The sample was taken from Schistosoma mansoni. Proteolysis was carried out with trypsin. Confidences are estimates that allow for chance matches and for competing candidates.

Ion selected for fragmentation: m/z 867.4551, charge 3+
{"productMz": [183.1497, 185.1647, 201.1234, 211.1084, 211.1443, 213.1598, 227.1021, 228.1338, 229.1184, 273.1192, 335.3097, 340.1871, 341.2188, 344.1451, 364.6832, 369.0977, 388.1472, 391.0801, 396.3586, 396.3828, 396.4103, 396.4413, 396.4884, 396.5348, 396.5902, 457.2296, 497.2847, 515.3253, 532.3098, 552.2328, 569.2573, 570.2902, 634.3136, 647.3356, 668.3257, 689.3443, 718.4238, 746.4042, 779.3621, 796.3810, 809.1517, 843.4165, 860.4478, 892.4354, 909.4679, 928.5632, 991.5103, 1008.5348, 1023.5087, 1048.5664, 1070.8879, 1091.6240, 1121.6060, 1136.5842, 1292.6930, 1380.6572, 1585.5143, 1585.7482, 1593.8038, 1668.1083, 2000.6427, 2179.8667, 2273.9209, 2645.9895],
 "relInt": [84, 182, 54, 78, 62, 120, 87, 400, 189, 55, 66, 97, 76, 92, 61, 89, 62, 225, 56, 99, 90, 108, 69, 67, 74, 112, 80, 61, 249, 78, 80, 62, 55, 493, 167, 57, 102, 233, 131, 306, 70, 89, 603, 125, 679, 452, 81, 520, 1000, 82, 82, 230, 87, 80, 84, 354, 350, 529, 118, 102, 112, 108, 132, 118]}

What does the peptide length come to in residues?
The peptide is 23 residues long.

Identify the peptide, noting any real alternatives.
VQIDNPELVLVEDIYNVDSNAIK
ID confidence: firm

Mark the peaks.
- internal LV-CO, 185.1647
- internal ID-CO, 201.1234
- b2-NH3, 211.1084
- internal LV, 213.1598
- internal PE, 227.1021
- b2, 228.1338
- internal ID, 229.1184
- internal SNA, 273.1192
- internal PEL, 340.1871
- b3, 341.2188
- internal VED, 344.1451
- internal DSNA, 388.1472
- internal LVED, 457.2296
- y5, 532.3098
- b5, 570.2902
- y6, 647.3356
- y7, 746.4042
- b7-NH3, 779.3621
- b7, 796.3810
- y8-NH3, 843.4165
- y8, 860.4478
- b8-NH3, 892.4354
- b8, 909.4679
- b9-NH3, 991.5103
- b9, 1008.5348
- y9, 1023.5087
- b10, 1121.6060
- y10, 1136.5842
- y12, 1380.6572